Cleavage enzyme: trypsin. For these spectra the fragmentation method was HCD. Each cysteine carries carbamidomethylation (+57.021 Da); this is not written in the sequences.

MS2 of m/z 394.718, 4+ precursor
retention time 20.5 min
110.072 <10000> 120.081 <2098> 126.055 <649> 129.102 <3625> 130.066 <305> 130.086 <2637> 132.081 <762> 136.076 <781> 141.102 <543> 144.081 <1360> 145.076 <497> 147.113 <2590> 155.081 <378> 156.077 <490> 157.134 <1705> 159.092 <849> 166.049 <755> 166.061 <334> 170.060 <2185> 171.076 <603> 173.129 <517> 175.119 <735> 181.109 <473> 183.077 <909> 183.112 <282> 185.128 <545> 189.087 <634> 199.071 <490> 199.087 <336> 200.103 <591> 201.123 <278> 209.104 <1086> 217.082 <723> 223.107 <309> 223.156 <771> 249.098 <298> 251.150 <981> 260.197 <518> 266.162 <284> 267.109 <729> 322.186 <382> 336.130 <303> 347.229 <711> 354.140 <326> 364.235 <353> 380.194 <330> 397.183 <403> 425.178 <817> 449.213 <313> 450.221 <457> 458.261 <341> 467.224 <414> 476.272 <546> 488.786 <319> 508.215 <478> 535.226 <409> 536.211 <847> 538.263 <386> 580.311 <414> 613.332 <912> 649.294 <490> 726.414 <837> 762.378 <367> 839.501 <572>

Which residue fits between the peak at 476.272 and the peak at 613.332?
The gap amounts to 137.060; the matching residue is histidine (H) at residue mass 137.059.

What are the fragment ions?
147.113 y1 +K; 260.197 y2 +L; 347.229 y3 +S; 476.272 y4 +E; 613.332 y5 +H; 726.414 y6 +I; 839.501 y7 +I; 488.786 y8²⁺ +H; 185.128 b2 +LA; 129.102 y1-H2O; 130.086 y1-NH3; 458.261 y4-H2O; 580.311 y10-NH3²⁺; 157.134 a2; 173.129 internal SL-CO; 181.109 internal AH-CO; 183.112 internal SL-H2O; 189.087 internal SE-CO; 199.071 internal SE-H2O; 200.103 internal AQ; 201.123 internal SL; 209.104 internal AH; 217.082 internal SE; 223.156 internal HI-CO; 249.098 internal HE-H2O; 251.150 internal HI; 267.109 internal HE; 322.186 internal AHI; 336.130 internal HES-H2O; 354.140 internal HES; 364.235 internal HII; 380.194 internal IHE; 425.178 internal SEAH; 467.224 internal IHES; 110.072 imm(H)

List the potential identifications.
#1 LAQSEAHIIHESLK, 99%

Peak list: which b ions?
b2.